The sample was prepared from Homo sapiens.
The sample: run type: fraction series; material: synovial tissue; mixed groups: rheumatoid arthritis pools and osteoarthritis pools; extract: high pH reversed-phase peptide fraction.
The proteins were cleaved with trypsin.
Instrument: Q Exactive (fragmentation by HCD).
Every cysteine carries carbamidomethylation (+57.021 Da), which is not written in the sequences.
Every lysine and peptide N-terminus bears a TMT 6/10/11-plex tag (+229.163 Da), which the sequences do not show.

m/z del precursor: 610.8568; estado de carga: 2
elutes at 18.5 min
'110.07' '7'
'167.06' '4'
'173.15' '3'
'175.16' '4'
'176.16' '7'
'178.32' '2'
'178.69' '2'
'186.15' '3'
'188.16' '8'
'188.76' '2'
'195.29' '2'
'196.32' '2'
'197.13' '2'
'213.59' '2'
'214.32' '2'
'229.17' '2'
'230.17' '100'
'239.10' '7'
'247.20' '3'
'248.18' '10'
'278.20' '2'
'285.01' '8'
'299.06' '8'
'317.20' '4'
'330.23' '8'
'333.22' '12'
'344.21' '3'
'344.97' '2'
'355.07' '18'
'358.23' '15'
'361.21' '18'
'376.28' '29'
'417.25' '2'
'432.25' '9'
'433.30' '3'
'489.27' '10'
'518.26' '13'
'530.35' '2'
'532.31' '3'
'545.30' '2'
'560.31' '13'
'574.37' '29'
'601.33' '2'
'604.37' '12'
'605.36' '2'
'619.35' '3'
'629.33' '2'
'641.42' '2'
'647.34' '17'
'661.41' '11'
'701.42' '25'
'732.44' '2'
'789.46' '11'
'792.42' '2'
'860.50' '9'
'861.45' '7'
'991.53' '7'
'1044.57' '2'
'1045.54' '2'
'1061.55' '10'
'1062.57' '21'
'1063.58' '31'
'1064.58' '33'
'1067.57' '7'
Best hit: MAGASPTK
How sure: near certain, 99%
PTMs: only the fixed ones | Molecular formula: C47[13C]8H95N11[15N]2O15S | Calculated monoisotopic mass: 1219.7000 Da | Precursor mass error: -0.8 ppm | Intensity explained: 46% | Species: Homo sapiens | Order not shown by the fragments: P6-T7
Peak assignments:
whole tag: 230.17
a(1): 333.22
b(1): 361.21
y(1): 376.28
b(2): 432.25
b(3): 489.27
a(4): 532.31
b(4): 560.31
y(3): 574.37
a(5): 619.35
b(5)-H2O: 629.33
b(5): 647.34
y(4): 661.41
y(5): 732.44
y(6): 789.46
y(7): 860.50